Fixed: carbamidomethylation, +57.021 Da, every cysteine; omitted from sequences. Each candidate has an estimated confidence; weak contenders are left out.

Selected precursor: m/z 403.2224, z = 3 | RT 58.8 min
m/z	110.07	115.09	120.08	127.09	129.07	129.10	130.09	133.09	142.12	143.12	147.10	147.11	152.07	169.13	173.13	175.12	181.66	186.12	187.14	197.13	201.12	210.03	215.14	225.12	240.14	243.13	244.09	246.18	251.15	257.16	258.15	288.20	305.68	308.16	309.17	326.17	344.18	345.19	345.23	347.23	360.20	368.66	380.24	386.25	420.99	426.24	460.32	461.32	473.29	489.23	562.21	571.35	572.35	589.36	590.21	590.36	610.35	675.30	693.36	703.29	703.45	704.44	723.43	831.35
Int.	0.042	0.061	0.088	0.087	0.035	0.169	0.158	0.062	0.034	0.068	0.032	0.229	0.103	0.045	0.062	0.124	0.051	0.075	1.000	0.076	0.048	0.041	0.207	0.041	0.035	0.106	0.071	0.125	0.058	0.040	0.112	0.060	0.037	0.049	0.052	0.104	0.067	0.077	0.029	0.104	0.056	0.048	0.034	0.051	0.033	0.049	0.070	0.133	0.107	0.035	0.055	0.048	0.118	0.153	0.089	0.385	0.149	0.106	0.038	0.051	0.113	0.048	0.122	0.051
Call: AAGADVLHLGQR (0.90)
Mods: none
Elemental formula: C51H86N18O16
Calculated mass: 1206.6469 Da
Precursor error: -1.3 ppm
Backbone bonds with an ion: 5 of 11
From protein: Thiamine-phosphate synthase (thiE, P9WG75)
Protein positions: 89-100
Residues the ladder does not order: A1-V6, G10-Q11
Ions assigned: 610.35 y_5, 175.12 y_1, 723.43 y_6, 473.29 y_4, 115.09 a_2, 360.20 y_3, 110.07 immonium H, 305.68 y_5^2
Probably co-isolated: TLELTVK [z=2] - 147.11 y_1, 215.14 b_2, 246.18 y_2, 344.18 b_3, 347.23 y_3, 460.32 y_4, 589.36 y_5

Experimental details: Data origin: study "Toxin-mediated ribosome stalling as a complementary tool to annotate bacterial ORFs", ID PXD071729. Organism: Mycobacterium tuberculosis H37Rv. For digestion, trypsin was used. Instrument for these spectra: Orbitrap Eclipse.